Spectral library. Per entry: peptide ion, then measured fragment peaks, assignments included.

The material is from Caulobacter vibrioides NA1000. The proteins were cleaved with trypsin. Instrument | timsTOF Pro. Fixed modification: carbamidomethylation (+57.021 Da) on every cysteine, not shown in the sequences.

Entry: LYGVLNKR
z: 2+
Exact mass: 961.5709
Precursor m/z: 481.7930
249.161(2.3) (a2)
250.162(3.3)
277.146(10.9)
277.154(25.7) (b2)
303.215(2.5) (y2)
315.764(3.4)
327.013(2.4)
334.171(5.6)
334.179(2.9) (b3)
343.719(13.9) (y6(2+))
417.258(8.7) (y3)
422.779(2.2)
423.756(2.7)
423.769(1.7)
425.249(8.5) (y7(2+))
430.738(4.4)
433.251(6.1) (b4)
446.737(5.4)
446.794(2.1)
450.204(2.4)
487.267(2.5)
515.265(3.9)
530.335(34.9) (y4)
559.320(2.6)
570.350(3.4)
612.378(2.4) (y5-NH3)
629.411(16.2) (y5)
631.403(3.1)
669.404(2.2) (y6-NH3)
684.529(1.4)
686.112(1.2)
686.369(2.6)
686.431(100.0) (y6)
705.387(2.1)
717.365(2.8)
749.396(1.9)
818.463(3.6)
832.458(2.9) (y7-NH3)
849.497(30.7) (y7)
850.468(1.6)
860.435(1.0)
861.494(2.5)
Confidence: confident, 99%

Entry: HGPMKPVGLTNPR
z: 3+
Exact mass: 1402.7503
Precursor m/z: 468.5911
272.174(3.6) (y2)
295.106(4.6)
331.219(3.3)
357.197(4.8) (int. PMK)
360.208(12.7)
362.699(3.3)
362.712(7.2)
365.184(9.1)
369.189(5.0) (y3-NH3)
381.177(5.3)
386.212(10.4) (y3)
395.186(8.9) (a4)
402.720(4.0) (b8(2+))
413.205(5.3)
413.234(5.1)
423.181(7.4) (b4)
434.272(4.6)
436.738(4.6)
440.210(4.6)
444.230(3.7)
445.209(3.8)
459.291(4.6)
474.274(6.1)
484.231(3.4)
487.262(21.1) (y4)
494.227(15.2)
509.578(3.4)
533.269(3.4) (b5-H2O)
551.254(3.8)
551.276(24.5) (b5)
552.263(8.3)
587.347(12.9)
590.329(10.9)
592.330(8.8)
594.376(3.7)
600.348(15.9) (y5)
607.312(5.2)
610.348(4.9)
612.839(3.5)
615.822(3.4)
622.335(5.0)
624.267(3.4)
640.355(5.9)
642.281(3.9)
648.329(11.2) (b6)
651.353(3.1)
657.369(100.0) (y6)
671.441(4.0)
673.416(5.1)
694.348(11.2)
701.367(9.0)
718.390(10.5)
724.412(15.6)
751.455(5.5)
756.435(18.5) (y7)
768.483(7.2)
768.486(35.2)
809.371(11.2)
827.435(3.8)
853.485(50.4) (y8)
919.418(26.2)
938.552(7.4)
938.591(27.9)
1402.753(9.7)
Confidence: confident, 99%

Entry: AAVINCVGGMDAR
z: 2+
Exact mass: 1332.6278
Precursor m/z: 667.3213
233.116(2.9)
242.152(8.0) (b3)
246.156(4.4) (y2)
256.145(3.2)
275.080(2.6) (int. NC)
285.155(2.9)
297.149(5.2)
312.167(2.6)
322.104(2.9)
348.165(2.6)
355.238(8.2) (b4)
372.155(3.6)
378.212(2.9)
388.164(6.6) (int. INC)
392.238(3.7)
396.222(2.6)
424.180(3.5) (y8-H2O(2+))
431.168(2.7) (int. NCVG)
439.165(3.7)
441.235(2.5)
451.267(3.5) (b5-H2O)
452.256(3.5) (b5-NH3)
469.277(6.9) (b5)
518.852(5.1)
527.232(2.7)
532.732(4.4)
536.173(3.3)
549.243(3.7) (y5)
550.247(4.3)
560.249(3.5)
561.790(3.1)
570.339(3.7)
580.671(3.5)
591.224(3.1)
592.210(2.6)
593.748(3.1)
597.276(5.8)
598.265(4.4)
606.264(100.0) (y6)
607.294(3.3)
614.268(2.9)
629.310(5.5) (b6)
631.809(3.0) (y12(2+))
634.830(2.9)
635.362(2.6)
638.361(2.6)
642.248(3.0)
656.845(4.7)
657.338(5.0)
657.815(6.1)
658.291(4.9)
705.335(33.1) (y7)
706.317(4.7)
715.318(2.7)
728.384(5.0) (b7)
814.342(2.5)
842.415(2.6) (b9)
865.363(36.5) (y8)
871.389(2.7)
979.405(47.5) (y9)
1092.488(30.8) (y10)
1093.520(3.9)
1123.547(2.6)
1138.586(2.8)
Confidence: confident, 99%

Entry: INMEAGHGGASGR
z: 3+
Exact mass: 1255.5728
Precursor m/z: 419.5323
244.125(4.4)
278.121(6.0)
282.107(4.9)
294.121(6.3)
301.150(7.2)
317.135(5.7)
336.090(9.0)
349.670(10.6) (y8(2+))
355.684(5.7)
358.104(5.2)
360.655(5.8)
366.092(5.0)
373.515(4.4)
375.136(8.0) (int. NME)
376.185(8.6) (y9-H2O(2+))
378.040(4.0)
385.191(24.9) (y9(2+))
387.669(5.1)
390.180(4.7)
410.680(5.5)
412.885(9.3)
423.212(5.4)
434.717(7.2)
441.232(5.1)
442.210(6.0)
447.234(9.6) (y5)
448.104(5.0)
448.225(9.5)
450.151(5.2)
450.212(16.2)
462.248(5.9)
475.169(5.3)
476.130(5.5)
480.302(4.6)
485.211(4.9)
486.237(5.0) (y6-H2O)
488.233(5.4)
504.251(100.0) (y6)
505.282(4.3)
515.227(7.2) (y11(2+))
520.216(7.4)
533.723(5.0)
534.239(4.5)
543.739(4.9)
564.244(4.3)
593.180(6.6)
595.240(6.2)
596.260(7.2)
619.791(4.5)
638.311(4.7)
641.317(40.8) (y7)
643.393(11.9)
680.320(12.9) (y8-H2O)
682.289(4.2)
698.322(10.0)
698.334(26.1) (y8)
699.417(7.0)
700.417(21.6)
752.354(4.5) (y9-NH3)
769.359(19.1)
769.379(25.0) (y9)
880.399(37.4) (y10-H2O)
898.415(10.8) (y10)
1143.486(11.8) (y12)
Confidence: confident, 99%

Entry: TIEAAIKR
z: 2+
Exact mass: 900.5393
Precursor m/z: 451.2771
244.125(3.3)
266.162(5.3)
269.161(2.6)
279.690(3.9) (y5(2+))
284.170(2.9)
286.191(2.8) (y2-NH3)
299.216(2.9)
303.209(5.5) (y2)
324.156(2.7)
328.185(4.0)
332.707(3.8)
335.206(6.8) (y6-H2O(2+))
336.165(3.6)
349.162(2.6)
363.720(3.0)
373.167(2.5)
377.160(4.2)
377.726(3.2)
382.740(3.2)
407.202(2.7)
407.221(3.2)
416.297(12.8) (y3)
418.256(2.3)
424.219(3.0)
431.244(2.7)
457.264(2.6)
459.247(2.9)
472.215(3.1)
487.334(23.0) (y4)
499.157(2.2)
541.345(2.5) (y5-NH3)
543.216(4.8)
551.346(2.5)
558.305(2.3)
558.373(71.3) (y5)
567.363(3.3)
574.289(4.4)
575.277(2.7)
577.299(2.5)
602.322(3.0)
616.323(5.0)
627.280(2.6)
627.371(11.5)
644.320(30.9)
655.368(13.2)
662.335(2.7)
669.380(2.6)
669.407(9.5) (y6-H2O)
671.302(2.7)
671.323(2.7)
687.417(100.0) (y6)
689.335(4.3)
690.338(12.3)
712.379(3.8)
713.371(2.7)
717.352(2.8)
729.408(18.1)
745.388(8.8)
757.397(24.6)
776.434(3.1)
800.500(3.0) (y7)
801.514(2.9)
901.546(25.3) (precursor)
903.508(23.4)
Confidence: confident, 99%